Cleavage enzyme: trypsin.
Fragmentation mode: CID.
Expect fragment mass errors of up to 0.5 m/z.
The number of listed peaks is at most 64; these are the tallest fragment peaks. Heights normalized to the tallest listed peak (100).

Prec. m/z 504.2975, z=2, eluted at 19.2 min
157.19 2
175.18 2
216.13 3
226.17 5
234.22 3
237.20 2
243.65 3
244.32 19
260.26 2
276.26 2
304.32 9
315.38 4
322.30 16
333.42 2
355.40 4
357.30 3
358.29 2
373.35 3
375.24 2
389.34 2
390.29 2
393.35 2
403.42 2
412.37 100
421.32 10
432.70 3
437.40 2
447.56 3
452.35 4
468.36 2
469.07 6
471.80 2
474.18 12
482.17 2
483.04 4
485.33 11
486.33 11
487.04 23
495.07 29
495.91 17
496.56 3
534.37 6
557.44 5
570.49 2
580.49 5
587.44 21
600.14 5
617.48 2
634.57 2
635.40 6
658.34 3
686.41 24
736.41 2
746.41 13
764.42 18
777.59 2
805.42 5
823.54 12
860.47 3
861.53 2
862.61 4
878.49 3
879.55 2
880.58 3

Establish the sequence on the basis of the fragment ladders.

Precursor m/z 504.2975 at 2+ works out to 1006.580 Da neutral mass.

y ions read from the C-terminal end; the starting point is water plus a proton (19.018):
y2 244.32: +225.30 = a gap, perhaps K/Q + P
y3 373.35: +129.03 = E
y4 474.18: +100.83 = T
y5 587.44: +113.26 = L/I
y6 686.41: +98.97 = V
y7 823.54: +137.13 = H
MH+ exceeds the last y ion by 184.05, corresponding to a gap, perhaps A + L/I, or P + S

Start at 1.007 (a proton) and follow the b series from the N-terminus:
b? 322.30: +321.29 = residues not identified by this step
b? 421.32: +99.02 = V
b? 534.37: +113.05 = L/I
b? 635.40: +101.03 = T
b? 764.42: +129.02 = E
b? 861.53: +97.11 = P
From the final b ion to the full peptide (MH+, water subtracted): 128.05 = K/Q

Putting the steps together: <184.05>HVLTEP(K/Q). This is not a full sequence. Read L as L or I.

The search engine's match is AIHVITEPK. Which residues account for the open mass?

The gap of 184.05 is AI, calculated 184.121.
The whole peptide comes to 1006.581 Da, against 1006.580 measured.

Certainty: almost certain
Fragment assignments: 244.32 = y2 | 373.35 = y3 | 474.18 = y4 | 587.44 = y5 | 686.41 = y6 | 823.54 = y7 | 412.37 = y7(2+) | 322.30 = b3 | 421.32 = b4 | 534.37 = b5 | 635.40 = b6 | 764.42 = b7 | 861.53 = b8 | 226.17 = y2-H2O | 805.42 = y7-H2O | 304.32 = b3-H2O | 746.41 = b7-H2O | 157.19 = a2 | 393.35 = a4